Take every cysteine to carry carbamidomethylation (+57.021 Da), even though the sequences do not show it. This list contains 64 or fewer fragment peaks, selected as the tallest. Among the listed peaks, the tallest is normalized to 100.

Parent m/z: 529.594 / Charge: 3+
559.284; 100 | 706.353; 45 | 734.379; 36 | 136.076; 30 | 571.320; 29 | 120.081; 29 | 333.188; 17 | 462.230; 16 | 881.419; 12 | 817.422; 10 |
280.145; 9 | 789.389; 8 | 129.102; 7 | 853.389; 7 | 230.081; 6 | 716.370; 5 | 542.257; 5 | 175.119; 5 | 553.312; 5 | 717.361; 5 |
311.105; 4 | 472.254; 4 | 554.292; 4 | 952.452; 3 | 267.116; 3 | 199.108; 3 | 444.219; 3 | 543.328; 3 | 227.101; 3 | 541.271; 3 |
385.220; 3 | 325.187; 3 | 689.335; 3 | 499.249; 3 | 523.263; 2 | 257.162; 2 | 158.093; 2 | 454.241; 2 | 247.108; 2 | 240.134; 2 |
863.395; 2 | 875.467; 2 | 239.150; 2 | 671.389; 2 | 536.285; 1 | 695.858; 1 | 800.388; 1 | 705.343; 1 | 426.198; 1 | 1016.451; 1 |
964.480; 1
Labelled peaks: b2-H2O++ = 120.081 | imm Y = 136.076 | y1-NH3 = 158.093 | y1 = 175.119 | internal-PE-CO = 199.108 | internal-PE = 227.101 | b2-H2O = 239.150 | b2-NH3 = 240.134 | b2 = 257.162 | y5++ = 280.145 | internal-YM(ox) = 311.105 | y3 = 333.188 | b3 = 385.220 | y4-H2O = 444.219 | b4-H2O = 454.241 | y4 = 462.230 | b4 = 472.254 | y5-H2O = 541.271 | y5-NH3 = 542.257 | a5 = 543.328 | b5-H2O = 553.312 | b5-NH3 = 554.292 | y5 = 559.284 | b5 = 571.320 | y6 = 706.353 | b6-H2O = 716.370 | b6-NH3 = 717.361 | b6 = 734.379 | y7-CH4SO = 789.389 | b7-CH4SO = 817.422 | y7 = 853.389 | b7 = 881.419 | y8-CH4SO = 952.452 | y8 = 1016.451
Possible peptides:
1. KQQSVYM(ox)FPEGTR (very strong)
Modified residues: oxidation on M7
Theoretical neutral mass: 1585.7559 Da
Share of listed intensity explained: 91%
Bonds covered: 10 of 12
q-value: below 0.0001
From protein: 1-acyl-sn-glycerol-3-phosphate acyltransferase (SMACR_02256, A0A8S8ZJG2)
Residues: 174-186
Neutral mass: 1585.760 Da
Order not fixed by the main ion series: K1-Q2, G11-T12

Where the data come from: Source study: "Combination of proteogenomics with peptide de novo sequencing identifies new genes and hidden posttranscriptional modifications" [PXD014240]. The analysed material came from Sordaria macrospora. The sample: strain: R19027 (wild type); genotype: wild type; genome: PRJNA391581; material: mycelium; time: 7 days; medium: BMM liquid medium; method: trypsin digestion, pH 8. The peptides result from digestion with trypsin.